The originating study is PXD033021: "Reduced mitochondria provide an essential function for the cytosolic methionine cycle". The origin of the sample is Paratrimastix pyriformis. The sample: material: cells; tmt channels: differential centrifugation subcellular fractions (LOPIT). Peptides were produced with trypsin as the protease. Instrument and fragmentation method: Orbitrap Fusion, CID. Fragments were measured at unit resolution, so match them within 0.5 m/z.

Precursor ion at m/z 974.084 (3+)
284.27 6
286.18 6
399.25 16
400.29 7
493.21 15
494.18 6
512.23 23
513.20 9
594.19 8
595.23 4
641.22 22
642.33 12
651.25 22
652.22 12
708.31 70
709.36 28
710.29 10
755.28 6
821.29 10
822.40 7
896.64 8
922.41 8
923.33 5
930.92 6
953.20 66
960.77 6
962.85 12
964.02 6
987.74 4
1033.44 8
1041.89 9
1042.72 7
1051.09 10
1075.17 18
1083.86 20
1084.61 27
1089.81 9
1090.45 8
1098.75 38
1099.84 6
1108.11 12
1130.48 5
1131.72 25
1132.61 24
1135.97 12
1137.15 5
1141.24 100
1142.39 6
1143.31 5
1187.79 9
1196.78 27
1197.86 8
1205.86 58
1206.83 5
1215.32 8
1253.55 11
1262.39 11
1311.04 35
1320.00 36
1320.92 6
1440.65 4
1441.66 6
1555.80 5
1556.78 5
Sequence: (ac)-AAVDIENPMFC(cam)YQC(cam)EQTIGGTGC(cam)TR
Est. probability: 99%
Mods: acetylation on the N-terminus, carbamidomethylation on C11, carbamidomethylation on C14 and carbamidomethylation on C23; Chemical formula: C120H186N34O43S4; Calculated monoisotopic mass: 2919.2296 Da; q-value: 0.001; Protein match: Hydroxylamine reductase (PAPYR_324, A0ABQ8UZS3); Organism: Paratrimastix pyriformis; Neutral mass: 2919.230 Da; Residues whose order the peaks leave open: A1-V3, P8-F10, C11-Q16, G22-R25
Peak annotations: 708.31 y7, 1205.86 b21-H2O++, 709.36 y7 isotope, 512.23 b5, 641.22 b6, 651.25 y6, 1083.86 y18++, 399.25 b4, 493.21 y4, 1135.97 b19++, 642.33 b6 isotope, 821.29 y8, 1041.89 b17-H2O++ or b17-NH3++, 513.20 b5 isotope, 922.41 y9, 1033.44 y10-NH3, 594.19 y5, 755.28 b7, 284.27 b3, 1130.48 b10, 923.33 y9 isotope